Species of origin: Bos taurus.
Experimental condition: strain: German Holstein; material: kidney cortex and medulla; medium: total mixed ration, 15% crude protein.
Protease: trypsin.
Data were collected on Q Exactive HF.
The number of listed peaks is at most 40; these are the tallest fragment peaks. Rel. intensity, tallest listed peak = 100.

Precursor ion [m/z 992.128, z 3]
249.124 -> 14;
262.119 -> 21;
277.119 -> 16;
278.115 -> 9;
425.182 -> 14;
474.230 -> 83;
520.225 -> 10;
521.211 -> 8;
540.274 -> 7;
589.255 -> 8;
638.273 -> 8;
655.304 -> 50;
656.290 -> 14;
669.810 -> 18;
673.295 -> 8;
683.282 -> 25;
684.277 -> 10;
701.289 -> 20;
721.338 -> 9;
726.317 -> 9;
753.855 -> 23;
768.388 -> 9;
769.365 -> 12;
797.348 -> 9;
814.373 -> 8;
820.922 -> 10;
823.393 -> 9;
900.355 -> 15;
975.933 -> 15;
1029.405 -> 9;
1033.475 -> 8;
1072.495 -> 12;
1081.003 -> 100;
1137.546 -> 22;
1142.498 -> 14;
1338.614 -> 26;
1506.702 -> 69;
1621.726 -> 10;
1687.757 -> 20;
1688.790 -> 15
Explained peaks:
474.230  y4+
589.255  y5+
726.317  y6+
900.355  y7+
1029.405  y8+
1142.498  y9+
1338.614  y11+
669.810  y11++
1506.702  y13+
753.855  y13++
1621.726  y14+
975.933  y17++
1081.003  y19++
1137.546  y20++
277.119  b2+
701.289  b5+
814.373  b6+
1072.495  y19-NH3++
520.225  b4-H2O+
683.282  b5-H2O+
797.348  b6-NH3+
249.124  a2+
673.295  a5+
262.119  int. FN
278.115  int. NY
425.182  int. FNY
540.274  int. PLSNQ
655.304  int. PLSNQD
Suggested sequence: EFFNYLPLSNQDPAPVLEC[Propionamide]HDPSDR - 0.99
Theoretical neutral mass: 2973.3603 Da
Backbone bonds with an ion: 13 of 24
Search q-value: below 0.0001
Stretches of unproven order: E1-F2, F3-Y5, P7-L8, S9-Q11, P13-A14, P15-V16, P22-R25